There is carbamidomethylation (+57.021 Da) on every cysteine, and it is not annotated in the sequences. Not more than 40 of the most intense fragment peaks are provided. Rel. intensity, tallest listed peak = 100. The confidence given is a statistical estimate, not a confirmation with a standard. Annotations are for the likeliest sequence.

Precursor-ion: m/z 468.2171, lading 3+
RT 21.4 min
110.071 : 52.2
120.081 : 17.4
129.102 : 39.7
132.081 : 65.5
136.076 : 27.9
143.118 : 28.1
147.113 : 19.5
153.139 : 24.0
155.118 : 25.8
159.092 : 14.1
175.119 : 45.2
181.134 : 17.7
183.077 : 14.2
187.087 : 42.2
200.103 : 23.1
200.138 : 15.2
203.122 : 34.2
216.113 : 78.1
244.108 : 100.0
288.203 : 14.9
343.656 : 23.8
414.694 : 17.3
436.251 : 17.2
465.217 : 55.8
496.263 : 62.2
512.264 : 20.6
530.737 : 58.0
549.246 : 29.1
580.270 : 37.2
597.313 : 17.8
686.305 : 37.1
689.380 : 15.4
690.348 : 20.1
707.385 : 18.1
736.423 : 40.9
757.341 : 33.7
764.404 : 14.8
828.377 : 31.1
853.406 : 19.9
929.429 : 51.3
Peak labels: 244.108 -> b2, 216.113 -> a2, 530.737 -> y9++, 465.217 -> y8++, 110.071 -> H immonium, 929.429 -> y8, 175.119 -> y1, 580.270 -> y10++, 686.305 -> y5, 757.341 -> y6, 828.377 -> y7, 549.246 -> y4, 343.656 -> y5++, 414.694 -> y7++, 159.092 -> W immonium
Proposed peptide: GWVMTAAHCVDR
Assignment confidence: confident
Close rivals: none
Monoisotopic mass: 1401.6282 Da
Bonds covered: 8 of 11
Observed mass: 1401.629 Da
Order not fixed by the main ion series: G1-W2, C9-D11

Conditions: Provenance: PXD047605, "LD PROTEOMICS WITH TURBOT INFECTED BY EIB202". Species of origin: Scophthalmus maximus. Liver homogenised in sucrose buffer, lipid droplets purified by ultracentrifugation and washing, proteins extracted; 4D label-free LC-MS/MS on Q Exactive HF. Cleavage enzyme: trypsin. Measured on Q Exactive HF (HCD).